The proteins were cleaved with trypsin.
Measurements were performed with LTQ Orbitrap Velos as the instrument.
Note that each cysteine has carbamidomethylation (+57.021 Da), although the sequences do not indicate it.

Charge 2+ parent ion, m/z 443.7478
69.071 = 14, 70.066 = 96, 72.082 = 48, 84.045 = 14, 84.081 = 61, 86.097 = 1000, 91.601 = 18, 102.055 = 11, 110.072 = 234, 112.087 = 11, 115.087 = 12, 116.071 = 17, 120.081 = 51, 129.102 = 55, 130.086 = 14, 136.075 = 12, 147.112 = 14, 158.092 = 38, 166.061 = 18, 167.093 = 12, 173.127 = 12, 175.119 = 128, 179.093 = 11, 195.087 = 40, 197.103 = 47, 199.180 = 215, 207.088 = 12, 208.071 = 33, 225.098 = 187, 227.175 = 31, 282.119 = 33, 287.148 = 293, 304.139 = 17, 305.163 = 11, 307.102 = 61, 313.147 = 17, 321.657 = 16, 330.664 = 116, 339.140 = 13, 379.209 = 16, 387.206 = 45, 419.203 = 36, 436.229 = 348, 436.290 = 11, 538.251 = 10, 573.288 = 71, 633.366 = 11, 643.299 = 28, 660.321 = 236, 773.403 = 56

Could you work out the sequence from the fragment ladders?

The precursor's neutral mass is 885.481 Da, given m/z 443.7478 and charge 2+.

From a start of water plus a proton (19.018), the y ions read from the C-terminal end:
y1 175.119: +156.101 = R
y3 379.209: +204.090 = maybe F + G; order not shown
y4 436.229: +57.020 = G
y5 573.288: +137.059 = H
y6 660.321: +87.033 = S
y7 773.403: +113.082 = L/I
Final y -> MH+: 113.09 = L/I

Together the steps give LLSHG[204.090 Da]R, with each open stretch written as its mass. I and L are not distinguished.

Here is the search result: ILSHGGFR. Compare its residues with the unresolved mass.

The gap of 204.090 is GF, calculated 204.090.
Whole peptide: calculated 885.482 Da, measured 885.481.

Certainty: very high, 99%
Peak assignments:
86.10,imm L/I
110.07,imm H
112.09,imm R-NH3
120.08,imm F
158.09,y1-NH3
167.09,int(HG-CO)
175.12,y1
195.09,int(HG)
197.10,int(SH-CO)
199.18,a2
207.09,int(SH-H2O)
225.10,int(SH)
227.18,b2
282.12,int(SHG)
287.15,y5(2+)
305.16,y2-NH3
321.66,y6-H2O(2+)
330.66,y6(2+)
339.14,int(SHGG)
379.21,y3
387.21,y7(2+)
419.20,y4-NH3
436.23,y4
573.29,y5
643.30,y6-NH3
660.32,y6
773.40,y7